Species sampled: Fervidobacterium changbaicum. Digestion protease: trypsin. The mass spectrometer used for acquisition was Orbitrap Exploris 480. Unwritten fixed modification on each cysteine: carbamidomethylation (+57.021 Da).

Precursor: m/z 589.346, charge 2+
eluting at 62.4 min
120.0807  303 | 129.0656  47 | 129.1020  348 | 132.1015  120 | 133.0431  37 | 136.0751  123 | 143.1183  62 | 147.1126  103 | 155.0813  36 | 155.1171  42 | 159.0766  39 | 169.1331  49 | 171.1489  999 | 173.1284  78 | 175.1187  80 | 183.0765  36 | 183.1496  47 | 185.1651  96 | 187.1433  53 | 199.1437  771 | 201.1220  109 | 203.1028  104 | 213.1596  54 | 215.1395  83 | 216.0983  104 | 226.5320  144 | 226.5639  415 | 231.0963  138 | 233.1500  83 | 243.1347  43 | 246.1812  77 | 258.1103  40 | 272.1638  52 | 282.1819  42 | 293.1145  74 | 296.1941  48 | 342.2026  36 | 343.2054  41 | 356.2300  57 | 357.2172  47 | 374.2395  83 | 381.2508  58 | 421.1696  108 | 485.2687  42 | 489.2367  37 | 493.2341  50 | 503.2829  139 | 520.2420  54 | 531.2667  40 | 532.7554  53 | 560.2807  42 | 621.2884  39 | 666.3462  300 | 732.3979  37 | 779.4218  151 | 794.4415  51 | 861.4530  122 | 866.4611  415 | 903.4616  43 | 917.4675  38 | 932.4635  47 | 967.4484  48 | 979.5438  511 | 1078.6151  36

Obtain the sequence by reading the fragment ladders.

Converting the precursor at m/z 589.346 (2+) to neutral mass gives 1176.677 Da.

y series read C-terminus first; origin at water plus a proton (19.018):
y1 147.1126: +128.0948 = K
y2 246.1812: +99.0686 = V
y3 374.2395: +128.0583 = Q
y4 503.2829: +129.0434 = E
y5 666.3462: +163.0633 = Y
y6 779.4218: +113.0756 = L/I
y7 866.4611: +87.0393 = S
y8 979.5438: +113.0827 = L/I
y9 1078.6151: +99.0713 = V
Intact peptide (MH+) less the final y ion: 99.07 = V

With a calculated mass of 1176.675 Da, VVLSIYEQVK is the matched peptide. The ladders do not distinguish L from I.

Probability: 99%
Peak identities: y1-H2O at 129.1020, imm Y at 136.0751, y1 at 147.1126, a2 at 171.1489, internal LS-CO at 173.1284, internal VL-CO at 185.1651, b2 at 199.1437, internal LS at 201.1220, internal VL at 213.1596, y2 at 246.1812, internal EQ at 258.1103, internal YE at 293.1145, y3-H2O at 356.2300, y3-NH3 at 357.2172, y3 at 374.2395, b4-H2O at 381.2508, internal YEQ at 421.1696, y4-H2O at 485.2687, y4 at 503.2829, internal YEQV at 520.2420, y5 at 666.3462, y6 at 779.4218, y7 at 866.4611, y8 at 979.5438, y9 at 1078.6151